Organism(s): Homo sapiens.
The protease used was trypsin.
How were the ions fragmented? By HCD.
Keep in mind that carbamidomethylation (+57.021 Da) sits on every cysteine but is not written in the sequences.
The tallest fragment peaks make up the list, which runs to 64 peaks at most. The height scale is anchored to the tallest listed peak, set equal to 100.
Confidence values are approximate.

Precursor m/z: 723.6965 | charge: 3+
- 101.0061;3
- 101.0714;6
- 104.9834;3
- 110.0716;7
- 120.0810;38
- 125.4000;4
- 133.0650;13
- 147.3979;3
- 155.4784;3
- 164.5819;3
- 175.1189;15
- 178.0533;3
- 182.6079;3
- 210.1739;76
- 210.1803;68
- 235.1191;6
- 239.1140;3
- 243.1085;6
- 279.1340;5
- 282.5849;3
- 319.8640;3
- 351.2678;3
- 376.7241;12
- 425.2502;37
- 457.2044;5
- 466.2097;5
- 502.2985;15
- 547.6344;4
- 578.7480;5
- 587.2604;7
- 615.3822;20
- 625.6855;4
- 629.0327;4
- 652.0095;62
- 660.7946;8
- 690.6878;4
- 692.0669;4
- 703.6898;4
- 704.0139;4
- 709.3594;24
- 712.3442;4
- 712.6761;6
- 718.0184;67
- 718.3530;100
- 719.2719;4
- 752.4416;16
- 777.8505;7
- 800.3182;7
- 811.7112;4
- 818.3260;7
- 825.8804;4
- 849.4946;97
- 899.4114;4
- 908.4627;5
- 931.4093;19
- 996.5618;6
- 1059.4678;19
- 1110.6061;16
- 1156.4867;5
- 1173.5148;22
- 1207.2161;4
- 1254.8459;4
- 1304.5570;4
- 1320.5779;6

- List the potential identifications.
  [+43.0058]-GDERETSLQNFPHIEVVR (secure)

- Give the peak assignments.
  175.1189: y(1), 502.2985: y(4), 615.3822: y(5), 752.4416: y(6), 376.7241: y(6)^2+, 849.4946: y(7), 425.2502: y(7)^2+, 996.5618: y(8), 1110.6061: y(9), 652.0095: y(16)^3+, 818.3260: b(7), 931.4093: b(8), 466.2097: b(8)^2+, 1059.4678: b(9), 1173.5148: b(10), 587.2604: b(10)^2+, 1320.5779: b(11), 660.7946: b(11)^2+, 777.8505: b(13)^2+, 800.3182: b(7)-H2O, 457.2044: b(8)-H2O^2+, 1156.4867: b(10)-NH3, 578.7480: b(10)-NH3^2+, 825.8804: b(14)-NH3^2+, 718.0184: parent-NH3^3+, 235.1191: internal PH, 243.1085: internal QN, 101.0714: imm(Q), 110.0716: imm(H), 120.0810: imm(F), 718.3530: parent-NH3^3+ 13C